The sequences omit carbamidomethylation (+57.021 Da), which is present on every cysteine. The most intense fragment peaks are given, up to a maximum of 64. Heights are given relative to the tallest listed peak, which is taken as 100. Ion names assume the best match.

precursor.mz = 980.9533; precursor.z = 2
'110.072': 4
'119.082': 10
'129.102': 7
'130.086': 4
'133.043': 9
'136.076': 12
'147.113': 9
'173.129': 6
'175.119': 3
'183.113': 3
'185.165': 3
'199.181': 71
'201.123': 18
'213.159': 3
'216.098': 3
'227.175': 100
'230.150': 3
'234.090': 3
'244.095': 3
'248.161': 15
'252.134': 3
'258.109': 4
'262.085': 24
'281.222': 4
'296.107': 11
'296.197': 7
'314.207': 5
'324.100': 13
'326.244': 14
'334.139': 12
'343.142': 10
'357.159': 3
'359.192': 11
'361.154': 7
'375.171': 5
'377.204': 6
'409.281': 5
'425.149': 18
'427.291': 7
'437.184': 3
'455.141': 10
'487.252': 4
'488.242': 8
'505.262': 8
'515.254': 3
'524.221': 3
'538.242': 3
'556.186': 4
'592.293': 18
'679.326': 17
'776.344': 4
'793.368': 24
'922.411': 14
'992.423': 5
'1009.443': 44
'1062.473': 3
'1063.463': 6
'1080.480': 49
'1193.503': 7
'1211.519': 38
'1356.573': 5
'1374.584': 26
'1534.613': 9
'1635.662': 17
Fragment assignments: 147.113 -> y1 +K, 248.161 -> y2 +T, 377.204 -> y3 +E, 505.262 -> y4 +Q, 592.293 -> y5 +S, 679.326 -> y6 +S, 793.368 -> y7 +N, 922.411 -> y8 +E, 1009.443 -> y9 +S, 1080.480 -> y10 +A, 1211.519 -> y11 +M, 1374.584 -> y12 +Y, 1534.613 -> y13 +C, 1635.662 -> y14 +T, 227.175 -> b2 +LL, 326.244 -> b3 +V, 427.291 -> b4 +T, 129.102 -> y1-H2O, 130.086 -> y1-NH3, 230.150 -> y2-H2O, 359.192 -> y3-H2O, 487.252 -> y4-H2O, 776.344 -> y7-NH3, 992.423 -> y9-NH3, 1062.473 -> y10-H2O, 1063.463 -> y10-NH3, 1193.503 -> y11-H2O, 1356.573 -> y12-H2O, 409.281 -> b4-H2O, 199.181 -> a2, 173.129 -> internal-VT-CO, 183.113 -> internal-VT-H2O, 185.165 -> internal-LV-CO, 201.123 -> internal-VT, 213.159 -> internal-LV, 216.098 -> internal-SQ, 234.090 -> internal-TC-CO, 258.109 -> internal-QE, 262.085 -> internal-TC, 296.107 -> internal-CY-CO, 296.197 -> internal-LVT-H2O, 314.207 -> internal-LVT, 324.100 -> internal-CY, 343.142 -> internal-VTC-H2O, 361.154 -> internal-VTC, 425.149 -> internal-TCY, 455.141 -> internal-CYM, 524.221 -> internal-VTCY, 556.186 -> internal-TCYM, 133.043 -> C(cam) immonium, 136.076 -> Y immonium
Candidate peptides:
- LLVTCYMASENSSQETK: confident, 99%
Modified residues: only the fixed ones
Chemical formula: C81H133N21O31S2
Monoisotopic mass: 1959.8918 Da
Intensity explained: 92%
Bonds covered: 15 of 16
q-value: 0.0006
Precursor neutral mass: 1959.892 Da

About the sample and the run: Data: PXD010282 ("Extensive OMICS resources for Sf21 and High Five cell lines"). The study's record names Spodoptera frugiperda and Trichoplusia ni. Conditions of this sample: strain: Sf21; material: cells; extract: tryptic peptides, high pH reversed-phase prefractionated; method: MaxQuant Andromeda peak list, HCD FTMS. The digesting enzyme was trypsin. Multiply charged fragments may be listed at their singly charged m/z, since the data were charge-deconvoluted.